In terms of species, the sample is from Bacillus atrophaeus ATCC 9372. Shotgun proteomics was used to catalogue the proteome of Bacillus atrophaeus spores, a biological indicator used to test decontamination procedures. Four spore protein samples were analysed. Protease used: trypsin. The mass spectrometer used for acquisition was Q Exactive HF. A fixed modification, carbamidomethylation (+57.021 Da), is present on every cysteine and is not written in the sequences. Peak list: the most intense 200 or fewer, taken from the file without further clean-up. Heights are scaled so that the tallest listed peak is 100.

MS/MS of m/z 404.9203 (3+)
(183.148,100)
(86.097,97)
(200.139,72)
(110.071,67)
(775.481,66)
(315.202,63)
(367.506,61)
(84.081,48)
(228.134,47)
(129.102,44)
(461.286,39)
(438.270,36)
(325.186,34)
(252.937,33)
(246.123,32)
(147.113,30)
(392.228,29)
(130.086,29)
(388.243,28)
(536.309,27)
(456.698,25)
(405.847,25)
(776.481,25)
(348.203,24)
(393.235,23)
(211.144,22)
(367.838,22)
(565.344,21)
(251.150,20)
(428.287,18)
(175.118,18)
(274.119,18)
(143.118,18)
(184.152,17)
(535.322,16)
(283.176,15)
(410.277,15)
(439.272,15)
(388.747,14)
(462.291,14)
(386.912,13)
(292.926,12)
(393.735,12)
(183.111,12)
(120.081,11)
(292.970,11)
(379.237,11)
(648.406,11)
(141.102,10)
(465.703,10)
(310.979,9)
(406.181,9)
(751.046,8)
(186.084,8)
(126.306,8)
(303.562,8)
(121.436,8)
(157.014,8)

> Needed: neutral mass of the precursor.
By the relation M = (m/z − 1.00728) × 3, M is 1211.739 Da.

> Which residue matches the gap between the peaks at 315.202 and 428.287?
For a gap of 113.085, the match is leucine or isoleucine (L/I), with residue mass 113.084.

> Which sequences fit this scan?
  PINIPIHLPAK (99%)

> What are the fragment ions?
imm(K-17) 84.081, imm(L/I) 86.097, imm(H) 110.071, y1-18 129.102, y1-17 130.086, y1 147.113, a2 183.148, a2 M+1 184.152, y2-18 200.139, b2 211.144, IN internal 228.134, IH internal 251.150, y5^2+ 283.176, y3 315.202, b3 325.186, PIH internal 348.203, y7^2+ 388.243, y7^2+ M+1 388.747, y4-18 410.277, y4 428.287, b4 438.270, b4 M+1 439.272, IPIH internal 461.286, IPIH internal M+1 462.291, b5 535.322, y5 565.344, b6 648.406, y7 775.481, y7 M+1 776.481

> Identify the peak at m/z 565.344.
The annotation at m/z 565.344 is y5, which stands for the last 5 residues (HLPAK), charge 1+.

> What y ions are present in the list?
y1, y3, y4, y5 and y7.